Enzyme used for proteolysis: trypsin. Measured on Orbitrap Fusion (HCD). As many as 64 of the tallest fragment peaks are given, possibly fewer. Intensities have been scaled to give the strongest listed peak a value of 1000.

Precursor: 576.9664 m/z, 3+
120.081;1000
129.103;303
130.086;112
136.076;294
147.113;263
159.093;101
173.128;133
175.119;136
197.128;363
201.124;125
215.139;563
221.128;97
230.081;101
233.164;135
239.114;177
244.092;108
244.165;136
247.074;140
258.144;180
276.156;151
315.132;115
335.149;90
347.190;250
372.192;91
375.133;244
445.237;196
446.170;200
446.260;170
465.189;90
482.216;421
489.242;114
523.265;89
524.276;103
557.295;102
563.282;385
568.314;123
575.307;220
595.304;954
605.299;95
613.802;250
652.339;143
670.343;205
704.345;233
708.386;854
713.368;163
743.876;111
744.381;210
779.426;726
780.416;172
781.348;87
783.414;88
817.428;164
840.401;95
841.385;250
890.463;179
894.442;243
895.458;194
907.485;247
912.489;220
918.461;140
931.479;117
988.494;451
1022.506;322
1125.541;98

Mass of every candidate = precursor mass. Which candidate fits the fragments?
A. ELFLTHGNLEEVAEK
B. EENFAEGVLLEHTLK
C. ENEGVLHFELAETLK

Best fit: A

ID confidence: 99%
Peak labels: [(120.08, "immonium F"), (215.14, "a2"), (988.49, "y9"), (563.28, "y10^2"), (129.10, "y1-18"), (147.11, "y1"), (613.80, "y11^2"), (347.19, "y3"), (894.44, "b8-18"), (704.35, "y6"), (575.31, "y5"), (670.34, "y12^2"), (258.14, "y2-18"), (780.42, "b7-18"), (446.26, "y4"), (817.43, "y7"), (276.16, "y2"), (931.48, "y8"), (130.09, "y1-17"), (743.88, "y13^2"), (557.30, "y5-18"), (1125.54, "y10"), (605.30, "y11-17^2"), (372.19, "b3-18")]